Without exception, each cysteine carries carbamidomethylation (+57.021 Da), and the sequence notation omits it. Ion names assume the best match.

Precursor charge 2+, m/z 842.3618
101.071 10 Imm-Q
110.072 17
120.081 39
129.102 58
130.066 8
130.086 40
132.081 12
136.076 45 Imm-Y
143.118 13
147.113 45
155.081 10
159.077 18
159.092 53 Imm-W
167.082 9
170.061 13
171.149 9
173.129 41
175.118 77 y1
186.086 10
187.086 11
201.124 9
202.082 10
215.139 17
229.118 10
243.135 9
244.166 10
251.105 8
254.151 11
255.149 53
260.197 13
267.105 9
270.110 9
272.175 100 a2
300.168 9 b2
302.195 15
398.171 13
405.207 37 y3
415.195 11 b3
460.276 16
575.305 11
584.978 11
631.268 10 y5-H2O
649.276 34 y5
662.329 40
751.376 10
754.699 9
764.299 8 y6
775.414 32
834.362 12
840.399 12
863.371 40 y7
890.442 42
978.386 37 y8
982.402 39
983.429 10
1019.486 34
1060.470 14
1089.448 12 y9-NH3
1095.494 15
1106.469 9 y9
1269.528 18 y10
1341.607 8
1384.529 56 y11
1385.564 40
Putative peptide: WIDYQDVDEDTER
Conf.: 99%
Calculated mass: 1682.7060 Da | Precursor mass error: +1.8 ppm | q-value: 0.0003 | Taxon: Phaeodactylum tricornutum | Stretches of unproven order: W1-I2, E9-D10, T11-E12

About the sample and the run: The sample derives from Phaeodactylum tricornutum. Recorded for this sample: strain: Pt1 CCMP2561; material: cells; time: 7 days. The peptides result from digestion with trypsin. Instrument = Q Exactive HF; fragmentation = HCD.